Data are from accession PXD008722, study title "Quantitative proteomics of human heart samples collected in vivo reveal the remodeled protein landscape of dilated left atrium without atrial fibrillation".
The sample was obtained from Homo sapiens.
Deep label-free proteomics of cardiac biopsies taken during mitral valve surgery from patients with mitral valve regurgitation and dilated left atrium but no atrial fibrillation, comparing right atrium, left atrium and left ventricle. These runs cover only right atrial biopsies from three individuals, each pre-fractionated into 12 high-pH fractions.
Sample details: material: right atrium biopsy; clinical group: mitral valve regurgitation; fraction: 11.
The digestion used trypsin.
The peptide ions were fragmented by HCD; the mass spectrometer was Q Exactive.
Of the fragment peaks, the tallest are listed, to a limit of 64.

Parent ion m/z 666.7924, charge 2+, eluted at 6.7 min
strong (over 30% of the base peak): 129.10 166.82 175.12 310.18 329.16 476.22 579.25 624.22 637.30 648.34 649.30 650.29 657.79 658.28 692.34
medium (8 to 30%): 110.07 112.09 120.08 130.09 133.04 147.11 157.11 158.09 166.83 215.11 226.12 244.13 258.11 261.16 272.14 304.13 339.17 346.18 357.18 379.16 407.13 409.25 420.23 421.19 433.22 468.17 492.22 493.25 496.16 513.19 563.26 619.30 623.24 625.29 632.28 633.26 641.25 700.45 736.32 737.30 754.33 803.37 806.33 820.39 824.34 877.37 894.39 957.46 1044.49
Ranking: {"QC(cam)SHQISAC(cam)NK": "almost certain, 99%"}
Elemental formula: C51H85N19O19S2
Theoretical neutral mass: 1331.5711 Da
Mass error: -0.6 ppm
Share of listed intensity explained: 41%
Source protein: Coagulation factor XI (F11, P03951)
Taxon: Homo sapiens
Neutral mass: 1331.570 Da
Order not fixed by the main ion series: Q1-C2
Assignments: 110.07 = immonium H | 129.10 = y1-H2O | 130.09 = y1-NH3 | 133.04 = immonium C(cam) | 147.11 = y1 | 244.13 = y2-NH3 | 261.16 = y2 | 421.19 = y3 | 492.22 = y4 | 496.16 = b4-NH3 | 513.19 = b4 | 579.25 = y5 | 623.24 = b5-H2O | 624.22 = b5-NH3 | 641.25 = b5 | 657.79 = precursor-H2O 2+ | 658.28 = precursor-NH3 2+ | 692.34 = y6 | 736.32 = b6-H2O | 737.30 = b6-NH3 | 754.33 = b6 | 803.37 = y7-NH3 | 820.39 = y7 | 824.34 = b7-NH3 | 894.39 = b8-H2O | 957.46 = y8 | 1044.49 = y9